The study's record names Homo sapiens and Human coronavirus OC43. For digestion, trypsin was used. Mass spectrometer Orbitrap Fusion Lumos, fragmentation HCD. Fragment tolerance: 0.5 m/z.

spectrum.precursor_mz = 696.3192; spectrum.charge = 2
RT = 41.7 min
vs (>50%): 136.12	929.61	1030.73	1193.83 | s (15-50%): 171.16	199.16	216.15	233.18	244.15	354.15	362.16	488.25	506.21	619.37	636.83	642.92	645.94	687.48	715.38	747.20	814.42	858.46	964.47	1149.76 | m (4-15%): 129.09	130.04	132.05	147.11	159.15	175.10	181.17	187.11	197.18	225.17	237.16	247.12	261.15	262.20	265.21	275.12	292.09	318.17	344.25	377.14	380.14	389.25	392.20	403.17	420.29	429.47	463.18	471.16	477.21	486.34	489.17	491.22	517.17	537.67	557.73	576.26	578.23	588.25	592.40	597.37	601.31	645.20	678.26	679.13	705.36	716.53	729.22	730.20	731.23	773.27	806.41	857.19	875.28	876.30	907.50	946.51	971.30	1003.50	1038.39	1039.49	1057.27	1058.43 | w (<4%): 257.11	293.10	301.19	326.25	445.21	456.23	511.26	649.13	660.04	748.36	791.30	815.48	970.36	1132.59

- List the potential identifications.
  [-17.0265]-QLEYQQLEDDK [99%]

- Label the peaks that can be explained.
    136.12 immonium Y
  488.25 y4-H2O+
  687.48 precursor-H2O++
  619.37 y5+
  858.46 y7-NH3+ or a7+
  244.15 y2-H2O+
  747.20 y6+
  506.21 y4+
  354.15 b3+
  262.20 y2+
  875.28 y7+
  377.14 y3+
  197.18 a2+
  601.31 y5-H2O+
  1038.39 y8+
  225.17 b2+
  517.17 b4+
  130.04 y1-NH3+
  645.20 b5+
  147.11 y1+
  773.27 b6+
  876.30 y7+ isotope
  129.09 y1-H2O+
  1039.49 y8+ isotope
  326.25 a3+
  748.36 y6+ isotope

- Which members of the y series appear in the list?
  y1, y2, y3, y4, y5, y6, y7 and y8.

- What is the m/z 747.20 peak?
  m/z 747.20, ion y6+, the last 6 residues (QLEDDK), charge 1+.

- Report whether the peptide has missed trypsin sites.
  No.

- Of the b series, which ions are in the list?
  b2, b3, b4, b5 and b6.